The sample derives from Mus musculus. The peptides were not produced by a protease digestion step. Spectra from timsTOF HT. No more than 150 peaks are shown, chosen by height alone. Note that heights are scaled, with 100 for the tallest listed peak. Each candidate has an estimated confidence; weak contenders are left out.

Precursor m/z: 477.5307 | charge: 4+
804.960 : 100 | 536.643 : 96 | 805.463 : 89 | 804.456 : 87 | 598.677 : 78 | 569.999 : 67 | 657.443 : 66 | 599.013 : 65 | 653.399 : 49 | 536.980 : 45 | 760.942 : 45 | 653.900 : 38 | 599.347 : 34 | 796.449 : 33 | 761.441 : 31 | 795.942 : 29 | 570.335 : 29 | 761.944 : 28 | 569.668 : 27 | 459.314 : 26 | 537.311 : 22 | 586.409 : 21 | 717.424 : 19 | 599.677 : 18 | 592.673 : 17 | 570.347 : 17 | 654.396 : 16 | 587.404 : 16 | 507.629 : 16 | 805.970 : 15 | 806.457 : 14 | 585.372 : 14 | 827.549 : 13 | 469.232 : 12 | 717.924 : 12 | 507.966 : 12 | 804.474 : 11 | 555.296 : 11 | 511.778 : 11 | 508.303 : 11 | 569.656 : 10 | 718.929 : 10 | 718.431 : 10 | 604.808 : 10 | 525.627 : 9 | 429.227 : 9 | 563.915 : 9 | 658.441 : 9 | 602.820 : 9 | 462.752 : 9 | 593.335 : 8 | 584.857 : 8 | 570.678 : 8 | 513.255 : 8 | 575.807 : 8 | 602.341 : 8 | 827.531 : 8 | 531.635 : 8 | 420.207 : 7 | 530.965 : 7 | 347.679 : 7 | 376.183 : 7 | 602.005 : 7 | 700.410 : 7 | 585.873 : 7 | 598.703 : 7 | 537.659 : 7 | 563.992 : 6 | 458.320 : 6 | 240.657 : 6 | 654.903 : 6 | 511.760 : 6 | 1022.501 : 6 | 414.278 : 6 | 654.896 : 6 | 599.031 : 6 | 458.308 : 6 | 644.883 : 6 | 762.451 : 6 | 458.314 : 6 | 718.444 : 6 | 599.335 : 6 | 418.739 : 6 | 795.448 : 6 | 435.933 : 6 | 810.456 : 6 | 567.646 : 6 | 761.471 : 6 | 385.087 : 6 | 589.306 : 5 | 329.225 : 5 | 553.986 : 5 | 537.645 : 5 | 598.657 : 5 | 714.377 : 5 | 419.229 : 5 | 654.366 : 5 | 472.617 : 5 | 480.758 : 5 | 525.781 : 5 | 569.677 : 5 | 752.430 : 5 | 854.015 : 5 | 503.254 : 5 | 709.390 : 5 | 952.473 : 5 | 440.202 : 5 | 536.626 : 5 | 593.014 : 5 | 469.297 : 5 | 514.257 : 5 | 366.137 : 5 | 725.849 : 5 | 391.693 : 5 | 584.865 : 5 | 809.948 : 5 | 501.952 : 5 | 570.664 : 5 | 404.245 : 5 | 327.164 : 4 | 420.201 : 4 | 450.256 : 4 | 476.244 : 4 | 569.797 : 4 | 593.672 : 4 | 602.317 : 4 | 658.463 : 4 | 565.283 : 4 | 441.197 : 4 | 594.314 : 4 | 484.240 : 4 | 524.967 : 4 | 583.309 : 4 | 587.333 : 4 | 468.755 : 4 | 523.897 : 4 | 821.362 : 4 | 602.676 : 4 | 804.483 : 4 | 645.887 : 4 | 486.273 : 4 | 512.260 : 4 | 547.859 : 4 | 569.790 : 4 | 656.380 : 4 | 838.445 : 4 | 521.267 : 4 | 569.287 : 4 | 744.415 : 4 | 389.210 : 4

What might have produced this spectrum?
LSVSSQHRGQGIAKALVR, very high, 99%

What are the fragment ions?
y4+ (458.308), y5+ (586.409), y6+ (657.443), y6++ (329.225), y8+ (827.549), y8++ (414.278), y11++ (584.865), y12++ (653.399), y12+++ (435.933), y13++ (717.424), y14++ (760.942), y14+++ (507.629), y15++ (804.456), y15+++ (536.643), y16+++ (569.668), y17+++ (598.677), b6+ (602.317), b11++ (569.287), y12-NH3++ (644.883), y14-NH3++ (752.430), y15-H2O++ (795.448), y15-NH3++ (795.942), y14+++ iso1 (507.966), y14+++ iso2 (508.303), y15+++ iso1 (536.980), y15+++ iso2 (537.311), y15+++ iso3 (537.645), y17+++ iso1 (599.013), y17+++ iso2 (599.347), y17+++ iso3 (599.677), y12++ iso1 (653.900), y12++ iso2 (654.396), y12++ iso3 (654.896), y12++ iso3 (654.903), y6+ iso1 (658.441), y13++ iso1 (717.924), y13++ iso2 (718.431), y13++ iso3 (718.929), y14++ iso1 (761.441), y14++ iso2 (761.944), y14++ iso3 (762.451), y15-NH3++ iso1 (796.449), y15++ iso1 (804.960), y15++ iso2 (805.463), y15++ iso3 (805.970)

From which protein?
N-acetyltransferase family 8 member 2 (Nat8f2, Q8CHQ9), residues 141 to 158; it is shared, with other genes numbering 2.